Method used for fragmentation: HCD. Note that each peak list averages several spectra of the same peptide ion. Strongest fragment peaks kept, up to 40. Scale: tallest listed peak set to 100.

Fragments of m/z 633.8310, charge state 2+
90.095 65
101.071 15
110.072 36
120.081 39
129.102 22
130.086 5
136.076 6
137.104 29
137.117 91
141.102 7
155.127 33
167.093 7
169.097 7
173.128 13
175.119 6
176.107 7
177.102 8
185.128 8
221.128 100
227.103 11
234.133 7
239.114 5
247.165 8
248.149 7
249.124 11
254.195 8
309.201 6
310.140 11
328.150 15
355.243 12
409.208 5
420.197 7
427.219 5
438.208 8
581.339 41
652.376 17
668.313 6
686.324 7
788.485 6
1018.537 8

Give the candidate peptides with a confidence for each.
TFDDK[Label:13C(6)15N(2)]APETVK[Label:13C(6)15N(2)], 99%

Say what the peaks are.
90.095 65 n/a
101.071 15 n/a
110.072 36 n/a
120.081 39 immonium F
129.102 22 n/a
130.086 5 n/a
136.076 6 n/a
137.104 29 n/a
137.117 91 y1-H2O
141.102 7 internal AP-CO
155.127 33 y1
167.093 7 n/a
169.097 7 internal AP
173.128 13 n/a
175.119 6 n/a
176.107 7 n/a
177.102 8 n/a
185.128 8 n/a
221.128 100 a2
227.103 11 internal PE
234.133 7 n/a
239.114 5 n/a
247.165 8 n/a
248.149 7 n/a
249.124 11 b2
254.195 8 y2
309.201 6 n/a
310.140 11 internal PET-H2O
328.150 15 internal PET
355.243 12 y3
409.208 5 n/a
420.197 7 n/a
427.219 5 internal PETV
438.208 8 internal DDK[Label:13C(6)15N(2)]A
581.339 41 y5
652.376 17 y6
668.313 6 b6-H2O
686.324 7 b6
788.485 6 y7
1018.537 8 y9

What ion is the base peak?
The peak at m/z 221.128 comes from a2, that is, the first 2 residues (TF), charge 1+, minus CO.

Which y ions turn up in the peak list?
y1, y2, y3, y5, y6, y7 and y9.

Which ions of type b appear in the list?
b2 and b6.